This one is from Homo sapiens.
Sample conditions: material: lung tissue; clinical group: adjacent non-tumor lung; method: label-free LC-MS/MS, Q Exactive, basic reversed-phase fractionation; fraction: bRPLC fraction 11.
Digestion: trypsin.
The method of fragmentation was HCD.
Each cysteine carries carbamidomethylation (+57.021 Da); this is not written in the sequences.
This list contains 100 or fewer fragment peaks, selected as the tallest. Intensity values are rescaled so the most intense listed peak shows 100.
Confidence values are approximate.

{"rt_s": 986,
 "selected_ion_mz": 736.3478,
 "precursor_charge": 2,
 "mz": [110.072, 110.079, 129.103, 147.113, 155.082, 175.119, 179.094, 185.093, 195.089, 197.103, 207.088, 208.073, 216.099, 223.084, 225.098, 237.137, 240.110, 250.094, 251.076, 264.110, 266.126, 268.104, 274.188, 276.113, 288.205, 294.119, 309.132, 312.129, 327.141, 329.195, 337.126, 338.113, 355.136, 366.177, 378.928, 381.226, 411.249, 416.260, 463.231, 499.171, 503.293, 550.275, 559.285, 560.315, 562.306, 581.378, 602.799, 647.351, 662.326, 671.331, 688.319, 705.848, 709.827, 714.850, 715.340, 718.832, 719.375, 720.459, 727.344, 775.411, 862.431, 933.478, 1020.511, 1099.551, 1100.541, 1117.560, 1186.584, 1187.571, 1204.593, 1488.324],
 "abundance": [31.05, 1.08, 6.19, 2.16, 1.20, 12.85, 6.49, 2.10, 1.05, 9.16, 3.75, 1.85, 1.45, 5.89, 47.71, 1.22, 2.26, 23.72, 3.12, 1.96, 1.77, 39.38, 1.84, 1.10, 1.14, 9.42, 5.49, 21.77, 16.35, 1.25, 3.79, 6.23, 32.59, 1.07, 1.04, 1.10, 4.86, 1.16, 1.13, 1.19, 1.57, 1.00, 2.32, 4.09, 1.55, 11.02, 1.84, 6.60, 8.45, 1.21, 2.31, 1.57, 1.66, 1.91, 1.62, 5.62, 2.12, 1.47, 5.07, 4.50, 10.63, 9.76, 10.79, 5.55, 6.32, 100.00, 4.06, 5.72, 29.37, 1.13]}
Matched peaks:
* 110.072 = imm. H
* 175.119 = y1+
* 185.093 = internal SP
* 197.103 = internal HS-CO
* 207.088 = internal HS-H2O
* 216.099 = internal SQ
* 225.098 = internal HS
* 240.110 = a2+
* 250.094 = b2-H2O+
* 268.104 = b2+
* 288.205 = y2+
* 327.141 = a3+
* 337.126 = b3-H2O+
* 355.136 = b3+
* 416.260 = y3+
* 503.293 = y4+
* 550.275 = y11-H2O++
* 559.285 = y11++
* 560.315 = y5+
* 602.799 = y12++
* 647.351 = y6+
* 662.326 = y13-H2O++
* 671.331 = y13++
* 727.344 = precursor-H2O++
* 775.411 = y7+
* 862.431 = y8+
* 933.478 = y9+
* 1020.511 = y10+
* 1099.551 = y11-H2O+
* 1100.541 = y11-NH3+
* 1117.560 = y11+
* 1186.584 = y12-H2O+
* 1187.571 = y12-NH3+
* 1204.593 = y12+
Putative peptide: (carb)-SHSPSASQSGSQLR [high]
Chemical formula: C57H94N22O24 | Calculated mass: 1470.6811 Da | Precursor mass error: -0.1 ppm | Matched intensity: 78% | Backbone bonds with an ion: 13 of 13 | Observed mass: 1470.681 Da | Stretches of unproven order: none